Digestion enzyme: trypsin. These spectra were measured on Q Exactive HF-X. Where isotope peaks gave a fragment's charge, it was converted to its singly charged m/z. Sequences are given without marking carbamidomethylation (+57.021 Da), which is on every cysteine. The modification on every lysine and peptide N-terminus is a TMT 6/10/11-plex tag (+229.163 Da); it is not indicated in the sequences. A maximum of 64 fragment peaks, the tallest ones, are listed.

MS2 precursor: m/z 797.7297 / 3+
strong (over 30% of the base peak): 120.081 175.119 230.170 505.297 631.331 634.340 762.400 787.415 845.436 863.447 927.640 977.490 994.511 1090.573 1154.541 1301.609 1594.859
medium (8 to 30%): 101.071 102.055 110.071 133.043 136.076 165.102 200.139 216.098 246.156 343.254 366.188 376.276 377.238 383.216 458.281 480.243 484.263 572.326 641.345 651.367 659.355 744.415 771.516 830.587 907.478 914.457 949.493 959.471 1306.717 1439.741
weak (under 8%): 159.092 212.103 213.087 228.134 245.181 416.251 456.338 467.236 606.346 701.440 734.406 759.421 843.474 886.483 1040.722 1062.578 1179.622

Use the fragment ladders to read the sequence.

At charge 3+, a precursor m/z of 797.7297 gives a neutral mass of 2390.167 Da.

y fragments, read from the C-terminus, starting with one water and one proton (19.018):
y1 175.119: +156.101 = R
y2 246.156: +71.037 = A
y3 383.216: +137.060 = H
y4 484.263: +101.047 = T
y5 631.331: +147.068 = F
y6 744.415: +113.084 = L/I
y7 907.478: +163.063 = Y
y8 994.511: +87.033 = S
y9 1154.541: +160.030 = C(+57.02)
y10 1301.609: +147.068 = F
Between the last y ion and the whole peptide (MH+): 1089.57 = a gap that this step does not resolve

The b ions, taken from the N-terminus, build up from a proton (1.007):
b1 377.238: +376.231 = F with the terminal +229.16
b2 505.297: +128.059 = Q
b3 634.340: +129.043 = E
b4 762.400: +128.060 = Q
b5 863.447: +101.047 = T
b6 977.490: +114.043 = N
b7 1090.573: +113.083 = L/I

The spectrum matches FQEQTNIFCSYIFTHAR, whose calculated mass is 2390.168 Da. The ladders do not distinguish L from I.

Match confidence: near certain, 99%
Assigned peaks: 101.071: imm. Q, 102.055: imm. E, 110.071: imm. H, 120.081: imm. F, 133.043: imm. C(cam), 136.076: imm. Y, 175.119: y1, 200.139: int(NI-CO), 216.098: int(TN), 228.134: int(NI), 230.170: tag ion, 246.156: y2, 366.188: y3-NH3, 377.238: b1, 383.216: y3, 467.236: y4-NH3, 484.263: y4, 505.297: b2, 606.346: a3, 631.331: y5, 634.340: b3, 734.406: a4, 744.415: y6, 762.400: b4, 845.436: b5-H2O, 863.447: b5, 907.478: y7, 949.493: a6, 959.471: b6-H2O, 977.490: b6, 994.511: y8, 1062.578: a7, 1090.573: b7, 1154.541: y9, 1301.609: y10